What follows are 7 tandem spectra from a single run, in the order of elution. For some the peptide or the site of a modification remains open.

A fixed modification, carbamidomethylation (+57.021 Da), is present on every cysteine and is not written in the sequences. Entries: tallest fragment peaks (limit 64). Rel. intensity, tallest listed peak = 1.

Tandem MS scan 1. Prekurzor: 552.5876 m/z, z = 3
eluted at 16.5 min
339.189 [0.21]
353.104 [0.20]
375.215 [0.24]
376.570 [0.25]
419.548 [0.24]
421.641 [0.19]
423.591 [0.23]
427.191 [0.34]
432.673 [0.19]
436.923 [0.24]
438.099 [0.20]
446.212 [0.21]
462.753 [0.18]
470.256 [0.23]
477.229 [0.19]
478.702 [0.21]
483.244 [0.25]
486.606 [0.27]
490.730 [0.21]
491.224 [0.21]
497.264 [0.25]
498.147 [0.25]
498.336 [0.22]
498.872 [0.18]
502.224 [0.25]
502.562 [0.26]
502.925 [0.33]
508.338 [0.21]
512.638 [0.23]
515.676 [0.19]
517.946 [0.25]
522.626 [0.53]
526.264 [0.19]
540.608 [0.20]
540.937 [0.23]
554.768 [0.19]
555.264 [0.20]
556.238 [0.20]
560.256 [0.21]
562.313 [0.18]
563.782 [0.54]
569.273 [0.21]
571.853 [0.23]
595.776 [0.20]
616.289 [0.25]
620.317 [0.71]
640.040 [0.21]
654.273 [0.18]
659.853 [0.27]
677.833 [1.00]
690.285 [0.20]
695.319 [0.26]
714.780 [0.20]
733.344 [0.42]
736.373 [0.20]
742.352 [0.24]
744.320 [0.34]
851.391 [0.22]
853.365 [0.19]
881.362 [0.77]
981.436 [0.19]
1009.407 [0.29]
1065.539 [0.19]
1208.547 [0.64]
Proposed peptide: GDEDIDEDRHVVEK
How sure: 0.90
Molecular formula: C67H106N20O29; Monoisotopic mass: 1654.7435 Da; Matched intensity: 20%; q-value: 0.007; Order not fixed by the main ion series: G1-D2, D6-K14
Matched peaks: y8-H2O^2 at 497.26; y9-H2O^2 at 554.77; y9-NH3^2 at 555.26; y9^2 at 563.78; y10^2 at 620.32; y11^2 at 677.83; y12-H2O^2 at 733.34; y12^2 at 742.35

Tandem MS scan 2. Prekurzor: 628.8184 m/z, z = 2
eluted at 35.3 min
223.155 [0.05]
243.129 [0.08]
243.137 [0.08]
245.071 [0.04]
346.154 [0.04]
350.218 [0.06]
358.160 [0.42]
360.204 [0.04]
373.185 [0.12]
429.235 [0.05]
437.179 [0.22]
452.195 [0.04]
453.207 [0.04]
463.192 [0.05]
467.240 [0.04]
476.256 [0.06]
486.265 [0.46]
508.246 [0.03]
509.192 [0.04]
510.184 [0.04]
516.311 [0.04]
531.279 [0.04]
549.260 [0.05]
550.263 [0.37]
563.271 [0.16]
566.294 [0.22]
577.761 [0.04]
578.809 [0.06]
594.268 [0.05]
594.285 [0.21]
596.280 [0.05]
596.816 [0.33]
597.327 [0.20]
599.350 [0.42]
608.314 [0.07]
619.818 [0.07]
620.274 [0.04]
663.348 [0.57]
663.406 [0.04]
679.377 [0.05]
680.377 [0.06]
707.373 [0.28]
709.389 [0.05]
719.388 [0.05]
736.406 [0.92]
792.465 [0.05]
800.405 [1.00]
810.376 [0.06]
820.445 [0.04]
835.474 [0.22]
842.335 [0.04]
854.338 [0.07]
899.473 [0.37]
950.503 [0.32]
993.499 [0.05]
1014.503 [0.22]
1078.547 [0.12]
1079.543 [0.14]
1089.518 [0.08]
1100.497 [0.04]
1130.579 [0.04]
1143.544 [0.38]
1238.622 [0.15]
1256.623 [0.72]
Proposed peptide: IEDVHLLM(ox)DR
How sure: 0.99
Molecular formula: C53H89N15O18S; Monoisotopic mass: 1255.6231 Da; Matched intensity: 78%; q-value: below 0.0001; Order not fixed by the main ion series: M8-R10
Matched peaks: int(VHL) at 350.22; b3 at 358.16; y3 at 437.18; y4-CH4SO at 486.27; y4 at 550.26; y9-H2O^2 at 563.27; a5 at 566.29; b5 at 594.29; p-CH4SO^2 at 596.82; y5-CH4SO at 599.35; p-H2O^2 at 619.82; y5 at 663.35; a6 at 679.38; b6 at 707.37; y6-CH4SO at 736.41; a7 at 792.47; y6 at 800.41; b7 at 820.45; y7-CH4SO at 835.47; y7 at 899.47; y8-CH4SO at 950.50; y8 at 1014.50; y9-CH4SO at 1079.54; y9 at 1143.54; p at 1256.62

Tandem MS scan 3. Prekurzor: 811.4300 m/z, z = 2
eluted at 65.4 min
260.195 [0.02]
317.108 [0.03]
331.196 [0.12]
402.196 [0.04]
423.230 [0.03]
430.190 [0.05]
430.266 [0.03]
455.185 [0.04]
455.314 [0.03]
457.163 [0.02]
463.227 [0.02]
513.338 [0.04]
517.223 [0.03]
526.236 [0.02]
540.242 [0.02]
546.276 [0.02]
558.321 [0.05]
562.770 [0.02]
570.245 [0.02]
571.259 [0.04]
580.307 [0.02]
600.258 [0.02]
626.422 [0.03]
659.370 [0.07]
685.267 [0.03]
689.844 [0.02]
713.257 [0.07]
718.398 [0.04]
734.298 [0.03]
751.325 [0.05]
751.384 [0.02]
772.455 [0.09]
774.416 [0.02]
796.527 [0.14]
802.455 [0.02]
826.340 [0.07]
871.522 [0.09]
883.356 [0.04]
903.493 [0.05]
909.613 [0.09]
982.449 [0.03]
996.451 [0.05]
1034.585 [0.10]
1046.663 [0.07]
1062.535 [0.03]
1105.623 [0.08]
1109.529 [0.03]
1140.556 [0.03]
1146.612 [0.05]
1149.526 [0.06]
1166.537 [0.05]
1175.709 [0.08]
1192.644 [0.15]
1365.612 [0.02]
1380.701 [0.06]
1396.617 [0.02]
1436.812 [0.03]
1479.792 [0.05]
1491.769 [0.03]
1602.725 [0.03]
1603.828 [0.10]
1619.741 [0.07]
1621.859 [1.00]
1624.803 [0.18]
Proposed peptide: GEMEEHLGILGPVIK
How sure: 0.99
Molecular formula: C72H120N18O22S; Monoisotopic mass: 1620.8545 Da; Matched intensity: 46%; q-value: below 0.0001; Order not fixed by the main ion series: G1-E2, M3-E4, P12-V13, I14-K15
Matched peaks: y2 at 260.20; y9^2 at 455.31; y5 at 513.34; y6 at 626.42; b6 at 713.26; y13^2 at 718.40; y14-NH3^2 at 774.42; y8 at 796.53; b7 at 826.34; b8 at 883.36; y9 at 909.61; b9 at 996.45; y10 at 1046.66; b10 at 1109.53; b11 at 1166.54; y11 at 1175.71; p at 1621.86

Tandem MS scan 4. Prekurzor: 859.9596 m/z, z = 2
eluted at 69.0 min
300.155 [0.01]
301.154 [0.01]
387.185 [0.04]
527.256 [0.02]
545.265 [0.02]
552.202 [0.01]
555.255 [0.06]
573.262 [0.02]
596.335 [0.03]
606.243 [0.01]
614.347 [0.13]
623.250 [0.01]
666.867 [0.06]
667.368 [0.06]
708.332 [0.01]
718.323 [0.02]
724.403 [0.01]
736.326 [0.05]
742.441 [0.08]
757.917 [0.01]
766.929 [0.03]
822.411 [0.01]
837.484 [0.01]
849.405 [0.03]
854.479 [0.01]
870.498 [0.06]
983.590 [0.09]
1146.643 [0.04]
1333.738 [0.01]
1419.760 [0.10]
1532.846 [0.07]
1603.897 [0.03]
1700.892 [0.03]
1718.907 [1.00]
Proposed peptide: DALSWYLQKPGEALK
How sure: 0.99
Molecular formula: C80H123N19O23; Monoisotopic mass: 1717.9039 Da; Matched intensity: 93%; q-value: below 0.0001; Order not fixed by the main ion series: P10-K15
Matched peaks: b3 at 300.16; b4 at 387.19; a5 at 545.27; b5-H2O at 555.26; b5 at 573.26; y6-H2O at 596.34; y6 at 614.35; y11^2 at 666.87; y11^2 isotope at 667.37; a6 at 708.33; b6-H2O at 718.32; b6 at 736.33; y7 at 742.44; y13-H2O^2 at 757.92; y13^2 at 766.93; b7 at 849.41; y8 at 870.50; y9 at 983.59; y10 at 1146.64; y12 at 1419.76; y13 at 1532.85; y14 at 1603.90; p at 1718.91

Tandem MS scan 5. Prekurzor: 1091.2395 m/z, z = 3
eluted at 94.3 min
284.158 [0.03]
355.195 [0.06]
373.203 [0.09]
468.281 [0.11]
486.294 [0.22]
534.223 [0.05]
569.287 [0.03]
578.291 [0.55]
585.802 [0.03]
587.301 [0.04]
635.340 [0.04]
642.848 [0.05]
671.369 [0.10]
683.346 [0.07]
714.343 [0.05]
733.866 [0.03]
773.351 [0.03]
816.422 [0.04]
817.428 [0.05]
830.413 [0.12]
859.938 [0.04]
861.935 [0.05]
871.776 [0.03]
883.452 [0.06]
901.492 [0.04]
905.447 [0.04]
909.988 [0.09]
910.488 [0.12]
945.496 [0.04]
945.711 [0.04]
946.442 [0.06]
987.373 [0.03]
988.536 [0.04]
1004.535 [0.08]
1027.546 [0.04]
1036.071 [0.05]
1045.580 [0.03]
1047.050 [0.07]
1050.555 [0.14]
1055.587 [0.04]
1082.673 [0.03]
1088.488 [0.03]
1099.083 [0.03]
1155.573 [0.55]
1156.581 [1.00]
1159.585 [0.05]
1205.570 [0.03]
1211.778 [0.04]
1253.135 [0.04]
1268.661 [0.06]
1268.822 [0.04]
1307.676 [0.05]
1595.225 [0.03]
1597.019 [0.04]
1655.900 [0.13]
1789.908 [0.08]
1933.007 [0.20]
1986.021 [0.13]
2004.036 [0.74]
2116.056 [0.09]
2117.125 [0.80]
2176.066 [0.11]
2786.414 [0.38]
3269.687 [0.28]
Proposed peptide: TISALPALIHSDPEPIYNAIPLDFPDAQPR
How sure: 0.90
Molecular formula: C150H231N37O45; Monoisotopic mass: 3270.6925 Da; Matched intensity: 61%; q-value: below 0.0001; Order not fixed by the main ion series: T1-A4, P6-L8, I9-I16, P21-D23, P25-R30
Matched peaks: b3-H2O at 284.16; b4-H2O at 355.20; b4 at 373.20; b5-H2O at 468.28; b5 at 486.29; y10-H2O^2 at 569.29; y10^2 at 578.29; y6 at 683.35; int(PEPIYN) at 714.34; y7 at 830.41; y16-NH3^2 at 905.45; b17^2 at 909.99; b17^2 isotope at 910.49; b20-NH3^2 at 1050.56; b21-NH3^2 at 1099.08; y10 at 1155.57; y22^2 at 1253.14; y11 at 1268.66; b16 at 1655.90; b18 at 1933.01; b19-H2O at 1986.02; b19 at 2004.04; b20 at 2117.13; y25 at 2786.41

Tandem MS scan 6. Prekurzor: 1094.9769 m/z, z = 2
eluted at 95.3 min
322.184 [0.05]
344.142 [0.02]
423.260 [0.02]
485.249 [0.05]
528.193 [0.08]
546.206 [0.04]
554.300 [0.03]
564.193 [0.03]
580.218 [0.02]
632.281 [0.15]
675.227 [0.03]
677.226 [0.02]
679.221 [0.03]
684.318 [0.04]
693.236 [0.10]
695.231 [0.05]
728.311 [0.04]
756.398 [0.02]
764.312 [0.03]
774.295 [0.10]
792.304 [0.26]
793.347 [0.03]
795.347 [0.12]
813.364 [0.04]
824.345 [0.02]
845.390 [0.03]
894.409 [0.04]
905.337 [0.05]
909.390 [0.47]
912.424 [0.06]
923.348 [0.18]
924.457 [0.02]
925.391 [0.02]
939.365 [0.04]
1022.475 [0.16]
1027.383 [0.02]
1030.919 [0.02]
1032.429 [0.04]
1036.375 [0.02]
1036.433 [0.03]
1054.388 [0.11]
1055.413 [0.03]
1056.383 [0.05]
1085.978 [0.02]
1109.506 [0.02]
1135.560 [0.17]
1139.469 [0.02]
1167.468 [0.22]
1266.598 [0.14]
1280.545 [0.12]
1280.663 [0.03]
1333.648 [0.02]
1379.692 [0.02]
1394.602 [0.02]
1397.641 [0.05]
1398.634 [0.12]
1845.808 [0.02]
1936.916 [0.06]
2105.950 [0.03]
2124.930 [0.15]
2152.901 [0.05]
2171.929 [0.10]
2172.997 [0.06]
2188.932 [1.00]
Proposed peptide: DLDSDM(ox)VMMLINYM(ox)YFR
How sure: 0.99
Molecular formula: C95H145N21O30S4; Monoisotopic mass: 2187.9349 Da; Matched intensity: 74%; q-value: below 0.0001; Order not fixed by the main ion series: D1-D3, S4-D5, F16-R17
Matched peaks: y2 at 322.18; b3 at 344.14; y3 at 485.25; b5-H2O at 528.19; b5 at 546.21; y4 at 632.28; b6-H2O at 675.23; b6 at 693.24; b7-CH4SO at 728.31; a7 at 764.31; b7-H2O at 774.30; b7 at 792.30; y5 at 795.35; y6-CH4SO at 845.39; b8-H2O at 905.34; y6 at 909.39; b8 at 923.35; y7 at 1022.48; b9-H2O at 1036.38; b9 at 1054.39; p-H2O^2 at 1085.98; y8 at 1135.56; a10 at 1139.47; b10 at 1167.47; y9 at 1266.60; b11 at 1280.55; y10-CH4SO at 1333.65; b12 at 1394.60; y10 at 1397.64; y14 at 1845.81; p at 2188.93

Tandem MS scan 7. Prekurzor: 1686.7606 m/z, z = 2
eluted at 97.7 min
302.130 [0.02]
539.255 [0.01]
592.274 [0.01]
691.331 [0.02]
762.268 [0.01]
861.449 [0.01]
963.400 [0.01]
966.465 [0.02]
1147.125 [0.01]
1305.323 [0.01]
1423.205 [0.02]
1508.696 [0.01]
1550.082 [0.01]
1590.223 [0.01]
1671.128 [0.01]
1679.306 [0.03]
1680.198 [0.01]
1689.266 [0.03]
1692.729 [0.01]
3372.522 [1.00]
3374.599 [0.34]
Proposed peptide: VDSCQGDSGGPLVCTDASGLSYVWGIVSWGDK
How sure: 0.60
Matched peaks: b3 at 302.13; y5 at 592.27; y6 at 691.33; b7 at 762.27; y8 at 861.45

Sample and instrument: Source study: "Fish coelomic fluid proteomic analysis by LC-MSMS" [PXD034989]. Proteins were proteolysed with trypsin. Spectra from timsTOF Pro.